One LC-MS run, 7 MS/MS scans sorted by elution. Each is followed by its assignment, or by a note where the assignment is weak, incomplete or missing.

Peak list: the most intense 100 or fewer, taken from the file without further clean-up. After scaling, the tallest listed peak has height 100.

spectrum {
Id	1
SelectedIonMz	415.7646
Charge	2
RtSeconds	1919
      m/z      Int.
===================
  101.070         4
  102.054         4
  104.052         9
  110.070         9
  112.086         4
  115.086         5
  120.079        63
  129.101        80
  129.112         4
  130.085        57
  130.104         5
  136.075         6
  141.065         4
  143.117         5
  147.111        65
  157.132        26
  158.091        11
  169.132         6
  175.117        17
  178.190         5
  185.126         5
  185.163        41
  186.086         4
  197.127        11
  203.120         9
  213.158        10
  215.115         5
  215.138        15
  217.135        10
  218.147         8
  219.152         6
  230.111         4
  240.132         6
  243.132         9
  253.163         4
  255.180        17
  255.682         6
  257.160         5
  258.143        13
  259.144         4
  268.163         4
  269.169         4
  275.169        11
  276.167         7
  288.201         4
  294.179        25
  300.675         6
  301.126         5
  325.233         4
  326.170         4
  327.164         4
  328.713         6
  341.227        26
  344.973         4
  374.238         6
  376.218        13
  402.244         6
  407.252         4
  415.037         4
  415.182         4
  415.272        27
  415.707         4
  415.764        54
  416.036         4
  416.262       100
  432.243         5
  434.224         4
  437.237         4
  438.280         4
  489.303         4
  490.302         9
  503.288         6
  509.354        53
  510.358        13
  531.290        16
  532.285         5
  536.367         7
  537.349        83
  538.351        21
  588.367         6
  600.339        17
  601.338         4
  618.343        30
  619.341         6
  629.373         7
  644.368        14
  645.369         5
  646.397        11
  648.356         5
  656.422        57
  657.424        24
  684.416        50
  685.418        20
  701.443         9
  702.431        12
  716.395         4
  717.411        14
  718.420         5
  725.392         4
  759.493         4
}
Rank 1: ALRPVFK [99%]
Monoisotopic mass: 829.5174 Da | Explained intensity: 54% | Order not fixed by the main ion series: none
Matched peaks:
| m/z | ion |
|---|---|
| 147.11 | y1 |
| 294.18 | y2 |
| 490.30 | y4 |
| 646.40 | y5 |
| 759.49 | y6 |
| 185.13 | b2 |
| 341.23 | b3 |
| 438.28 | b4 |
| 537.35 | b5 |
| 684.42 | b6 |
| 129.10 | y1-H2O |
| 130.09 | y1-NH3 |
| 276.17 | y2-H2O |
| 376.22 | y3-NH3 |
| 629.37 | y5-NH3 |
| 157.13 | a2 |
| 509.35 | a5 |
| 656.42 | a6 |
| 407.25 | precursor-NH3(2+) |
| 415.76 | precursor(2+) |
| 112.09 | Imm-R-NH3 |
| 120.08 | Imm-F |
| 129.11 | Imm-R |
| 130.10 | y1-H2O 13C |
| 510.36 | a5 13C |
| 538.35 | b5 13C |
| 657.42 | a6 13C |
| 685.42 | b6 13C |

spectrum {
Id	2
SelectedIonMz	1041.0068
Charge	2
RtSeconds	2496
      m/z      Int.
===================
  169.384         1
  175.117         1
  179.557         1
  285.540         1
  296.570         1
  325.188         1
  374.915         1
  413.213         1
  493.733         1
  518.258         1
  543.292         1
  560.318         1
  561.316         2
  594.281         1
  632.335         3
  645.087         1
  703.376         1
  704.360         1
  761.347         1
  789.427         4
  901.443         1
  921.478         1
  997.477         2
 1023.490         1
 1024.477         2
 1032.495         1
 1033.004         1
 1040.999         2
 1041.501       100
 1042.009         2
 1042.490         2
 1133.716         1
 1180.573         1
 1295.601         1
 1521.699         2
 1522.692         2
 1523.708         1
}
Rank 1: KVFANPEDC[Carbamidomethyl]VAFGKGENAK [90%]
Monoisotopic mass: 2080.0048 Da | Explained intensity: 9% | Order not fixed by the main ion series: K1-N5, P6-E7, C9-V10, A11-F12, G13-K14, G15-K19
Matched peaks:
| m/z | ion |
|---|---|
| 518.26 | y5 |
| 703.38 | y7 |
| 921.48 | y9 |
| 1180.57 | y11 |
| 1295.60 | y12 |
| 1521.70 | y14 |
| 761.35 | y14(2+) |
| 560.32 | b5 |
| 901.44 | b8 |
| 543.29 | b5-NH3 |
| 1032.50 | precursor-NH3(2+) |
| 1033.00 | precursor-NH3(2+) 13C |
| 1522.69 | y14 13C |
| 1523.71 | y14 13C2 |

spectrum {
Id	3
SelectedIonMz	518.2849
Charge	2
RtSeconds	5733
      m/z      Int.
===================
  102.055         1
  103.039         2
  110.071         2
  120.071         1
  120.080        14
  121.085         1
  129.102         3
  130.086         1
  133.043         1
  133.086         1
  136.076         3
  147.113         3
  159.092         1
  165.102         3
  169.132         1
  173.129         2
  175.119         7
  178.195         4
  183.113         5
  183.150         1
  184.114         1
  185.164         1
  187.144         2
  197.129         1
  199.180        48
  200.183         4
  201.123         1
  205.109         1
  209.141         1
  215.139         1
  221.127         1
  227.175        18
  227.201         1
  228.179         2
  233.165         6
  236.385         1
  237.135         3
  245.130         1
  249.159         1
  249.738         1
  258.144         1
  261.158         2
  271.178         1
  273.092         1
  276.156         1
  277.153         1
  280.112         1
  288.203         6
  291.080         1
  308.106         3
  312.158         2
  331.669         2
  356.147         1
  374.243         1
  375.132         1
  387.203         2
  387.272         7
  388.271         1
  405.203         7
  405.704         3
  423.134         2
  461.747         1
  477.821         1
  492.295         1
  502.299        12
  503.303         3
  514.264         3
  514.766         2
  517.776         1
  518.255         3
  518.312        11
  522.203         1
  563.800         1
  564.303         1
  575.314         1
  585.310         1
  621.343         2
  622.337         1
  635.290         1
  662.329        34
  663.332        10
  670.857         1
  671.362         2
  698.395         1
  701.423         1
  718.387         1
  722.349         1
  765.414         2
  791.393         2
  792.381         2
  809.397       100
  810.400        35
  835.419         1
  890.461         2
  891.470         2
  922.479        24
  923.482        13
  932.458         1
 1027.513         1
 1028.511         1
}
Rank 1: ILFC[Carbamidomethyl]DVLR [99%]
Monoisotopic mass: 1034.5583 Da | Explained intensity: 78% | Order not fixed by the main ion series: none
Matched peaks:
| m/z | ion |
|---|---|
| 175.12 | y1 |
| 288.20 | y2 |
| 387.27 | y3 |
| 502.30 | y4 |
| 662.33 | y5 |
| 331.67 | y5(2+) |
| 809.40 | y6 |
| 405.20 | y6(2+) |
| 922.48 | y7 |
| 461.75 | y7(2+) |
| 227.18 | b2 |
| 374.24 | b3 |
| 271.18 | y2-NH3 |
| 791.39 | y6-H2O |
| 199.18 | a2 |
| 233.17 | int LF-CO |
| 261.16 | int LF |
| 280.11 | int FC[Carbamidomethyl]-CO |
| 308.11 | int FC[Carbamidomethyl] |
| 375.13 | int C[Carbamidomethyl]DV |
| 423.13 | int FC[Carbamidomethyl]D |
| 522.20 | int FC[Carbamidomethyl]DV |
| 120.08 | Imm-F |
| 133.04 | Imm-C(cam) |
| 121.09 | Imm-F 13C |
| 200.18 | a2 13C |
| 228.18 | b2 13C |
| 405.70 | y6(2+) 13C |
| 503.30 | y4 13C |
| 663.33 | y5 13C |
| 810.40 | y6 13C |
| 923.48 | y7 13C |

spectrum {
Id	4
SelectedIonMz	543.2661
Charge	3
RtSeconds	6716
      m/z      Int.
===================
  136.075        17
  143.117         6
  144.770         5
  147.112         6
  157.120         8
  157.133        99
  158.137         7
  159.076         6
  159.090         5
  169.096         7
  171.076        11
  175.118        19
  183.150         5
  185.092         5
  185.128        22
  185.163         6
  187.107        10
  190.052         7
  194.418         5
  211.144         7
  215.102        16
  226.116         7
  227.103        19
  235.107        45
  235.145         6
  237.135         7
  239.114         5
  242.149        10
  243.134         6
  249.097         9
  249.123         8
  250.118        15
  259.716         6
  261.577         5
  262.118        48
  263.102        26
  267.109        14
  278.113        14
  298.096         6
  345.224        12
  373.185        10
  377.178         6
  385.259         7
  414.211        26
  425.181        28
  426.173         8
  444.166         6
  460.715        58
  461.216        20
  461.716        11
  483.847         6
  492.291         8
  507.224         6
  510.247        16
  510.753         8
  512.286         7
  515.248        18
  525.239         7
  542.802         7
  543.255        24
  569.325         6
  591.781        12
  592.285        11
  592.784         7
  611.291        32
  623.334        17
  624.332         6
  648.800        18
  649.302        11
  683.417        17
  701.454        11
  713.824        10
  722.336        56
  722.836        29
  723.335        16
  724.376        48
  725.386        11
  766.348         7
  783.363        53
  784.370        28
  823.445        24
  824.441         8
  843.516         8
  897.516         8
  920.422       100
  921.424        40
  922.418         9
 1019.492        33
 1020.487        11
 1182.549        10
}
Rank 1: ALFNYVHC[Carbamidomethyl]MFGIR [99%]
Monoisotopic mass: 1626.7799 Da | Explained intensity: 61% | Order not fixed by the main ion series: A1-L2, G11-I12
Matched peaks:
| m/z | ion |
|---|---|
| 175.12 | y1 |
| 345.22 | y3 |
| 492.29 | y4 |
| 623.33 | y5 |
| 783.36 | y6 |
| 920.42 | y7 |
| 460.72 | y7(2+) |
| 1019.49 | y8 |
| 510.25 | y8(2+) |
| 1182.55 | y9 |
| 591.78 | y9(2+) |
| 648.80 | y10(2+) |
| 722.34 | y11(2+) |
| 185.13 | b2 |
| 713.82 | y11-NH3(2+) |
| 414.21 | b7-H2O(2+) |
| 157.13 | a2 |
| 237.14 | int VH |
| 250.12 | int NY-CO |
| 262.12 | int FN |
| 278.11 | int NY |
| 298.10 | int HC[Carbamidomethyl] |
| 377.18 | int NYV |
| 425.18 | int FNY |
| 136.08 | Imm-Y |
| 158.14 | a2 13C |
| 461.22 | y7(2+) 13C |
| 461.72 | y7(2+) 13C2 |
| 510.75 | y8(2+) 13C |
| 592.29 | y9(2+) 13C |
| 592.78 | y9(2+) 13C2 |
| 624.33 | y5 13C |
| 649.30 | y10(2+) 13C |
| 722.84 | y11(2+) 13C |
| 723.34 | y11(2+) 13C2 |
| 784.37 | y6 13C |
| 921.42 | y7 13C |
| 1020.49 | y8 13C |

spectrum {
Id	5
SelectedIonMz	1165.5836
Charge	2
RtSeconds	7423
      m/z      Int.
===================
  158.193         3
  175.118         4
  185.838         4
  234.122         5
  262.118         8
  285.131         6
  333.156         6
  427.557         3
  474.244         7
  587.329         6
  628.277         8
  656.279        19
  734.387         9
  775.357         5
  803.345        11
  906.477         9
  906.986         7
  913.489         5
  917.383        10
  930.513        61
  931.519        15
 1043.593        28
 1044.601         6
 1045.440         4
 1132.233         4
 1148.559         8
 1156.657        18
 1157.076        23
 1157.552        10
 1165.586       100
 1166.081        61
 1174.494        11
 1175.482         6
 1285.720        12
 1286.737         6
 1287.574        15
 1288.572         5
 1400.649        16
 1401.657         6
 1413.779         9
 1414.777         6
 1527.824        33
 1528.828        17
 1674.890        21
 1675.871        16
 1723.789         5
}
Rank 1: NFAADHFNQEILPVFLNANR [99%]
Monoisotopic mass: 2329.1604 Da | Explained intensity: 85% | Order not fixed by the main ion series: N1-F2, A4-D5, P13-V14, N17-N19
Matched peaks:
| m/z | ion |
|---|---|
| 175.12 | y1 |
| 474.24 | y4 |
| 587.33 | y5 |
| 734.39 | y6 |
| 930.51 | y8 |
| 1043.59 | y9 |
| 1285.72 | y11 |
| 1413.78 | y12 |
| 1527.82 | y13 |
| 1674.89 | y14 |
| 906.48 | y15(2+) |
| 262.12 | b2 |
| 333.16 | b3 |
| 656.28 | b6 |
| 803.35 | b7 |
| 917.38 | b8 |
| 1045.44 | b9 |
| 1174.49 | b10 |
| 1287.57 | b11 |
| 1400.65 | b12 |
| 913.49 | y8-NH3 |
| 234.12 | a2 |
| 1157.08 | precursor-NH3(2+) |
| 1165.59 | precursor(2+) |
| 906.99 | y15(2+) 13C |
| 931.52 | y8 13C |
| 1044.60 | y9 13C |
| 1166.08 | precursor(2+) 13C |
| 1288.57 | b11 13C |
| 1401.66 | b12 13C |
| 1414.78 | y12 13C |
| 1528.83 | y13 13C |

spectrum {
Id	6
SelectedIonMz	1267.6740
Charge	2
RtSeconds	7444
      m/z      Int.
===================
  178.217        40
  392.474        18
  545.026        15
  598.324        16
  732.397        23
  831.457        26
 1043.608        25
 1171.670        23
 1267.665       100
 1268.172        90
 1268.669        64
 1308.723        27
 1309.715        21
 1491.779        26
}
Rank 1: VLQQEAEIDSIHQLVVGATENIK [90%]
Monoisotopic mass: 2533.3388 Da | Explained intensity: 27% | Order not fixed by the main ion series: V1-E5, A6-I11, L14-V15, G17-K23
Matched peaks:
| m/z | ion |
|---|---|
| 732.40 | y7 |
| 831.46 | y8 |
| 1043.61 | y10 |
| 1171.67 | y11 |
| 1308.72 | y12 |
| 598.32 | b5 |

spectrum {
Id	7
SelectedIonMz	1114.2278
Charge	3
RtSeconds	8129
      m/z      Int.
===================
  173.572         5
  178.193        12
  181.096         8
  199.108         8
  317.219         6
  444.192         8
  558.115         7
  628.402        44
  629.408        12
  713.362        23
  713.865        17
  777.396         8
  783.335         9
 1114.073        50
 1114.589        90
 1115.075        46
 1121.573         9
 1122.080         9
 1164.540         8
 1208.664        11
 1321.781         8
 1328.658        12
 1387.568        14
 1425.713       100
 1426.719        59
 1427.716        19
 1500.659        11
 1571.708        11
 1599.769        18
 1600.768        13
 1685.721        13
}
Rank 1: VISPTGNEAMVPSVC[Carbamidomethyl]FLIPPPNKDAIEMASR [60%]
Matched peaks:
| m/z | ion |
|---|---|
| 777.40 | y7 |
| 1328.66 | y12 |
| 1425.71 | y13 |
| 713.36 | y13(2+) |
| 1121.57 | y20(2+) |
| 181.10 | int PT-H2O |
| 199.11 | int PT |
| 444.19 | int PSVC[Carbamidomethyl] |
| 713.87 | y13(2+) 13C |
| 1122.08 | y20(2+) 13C |
| 1426.72 | y13 13C |
| 1427.72 | y13 13C2 |

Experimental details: The sample material stems from Homo sapiens. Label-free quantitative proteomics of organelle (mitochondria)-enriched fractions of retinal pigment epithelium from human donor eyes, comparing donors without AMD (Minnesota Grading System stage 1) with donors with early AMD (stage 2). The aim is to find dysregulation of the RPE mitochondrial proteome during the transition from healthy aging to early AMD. Sample details: material: retinal pigment epithelium, organelle-enriched fraction; clinical group: early AMD (Minnesota Grading System stage 2). Enzyme: trypsin. Data were collected on Orbitrap Fusion Lumos.